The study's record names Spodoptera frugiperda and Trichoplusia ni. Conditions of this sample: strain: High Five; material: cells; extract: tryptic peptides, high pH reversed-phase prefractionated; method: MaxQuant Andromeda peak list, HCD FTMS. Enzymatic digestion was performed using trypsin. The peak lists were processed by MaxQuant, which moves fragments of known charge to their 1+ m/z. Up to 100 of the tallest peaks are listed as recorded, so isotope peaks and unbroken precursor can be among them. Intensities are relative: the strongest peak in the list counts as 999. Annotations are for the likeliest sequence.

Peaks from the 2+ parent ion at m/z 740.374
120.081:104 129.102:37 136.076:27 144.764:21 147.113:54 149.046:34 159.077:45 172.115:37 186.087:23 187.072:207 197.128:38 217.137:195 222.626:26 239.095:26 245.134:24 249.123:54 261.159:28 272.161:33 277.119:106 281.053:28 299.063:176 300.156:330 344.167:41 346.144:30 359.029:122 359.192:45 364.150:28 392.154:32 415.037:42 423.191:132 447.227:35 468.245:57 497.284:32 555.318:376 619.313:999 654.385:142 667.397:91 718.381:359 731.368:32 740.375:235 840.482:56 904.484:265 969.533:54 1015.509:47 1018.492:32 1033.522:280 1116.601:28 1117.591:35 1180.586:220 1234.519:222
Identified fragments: y1+ at 147.11, y3+ at 423.19, y5+ at 619.31, y6+ at 718.38, y8+ at 904.48, y9+ at 1033.52, y10+ at 1180.59, b2+ at 187.07, b3+ at 300.16, b4+ at 447.23, y1-H2O+ at 129.10, y3-CH4SO+ at 359.19, y5-CH4SO+ at 555.32, y6-CH4SO+ at 654.39, y8-CH4SO+ at 840.48, y9-H2O+ at 1015.51, y10-CH4SO+ at 1116.60, a2+ at 159.08, a3+ at 272.16, precursor-H2O++ at 731.37, precursor++ at 740.38, internal-VP at 197.13, internal-FE-CO at 249.12, internal-LF at 261.16, internal-FE at 277.12, internal-PVM[+15.9949] at 344.17, internal-FES at 364.15, immonium F at 120.08
Peptide call: DALFESVVPVM[+15.9949]EK
Probability correct: 99%
Modified residues: oxidation on M11
Intensity explained: 76%
Bonds covered: 8 of 12
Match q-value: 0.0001
Organism: Trichoplusia ni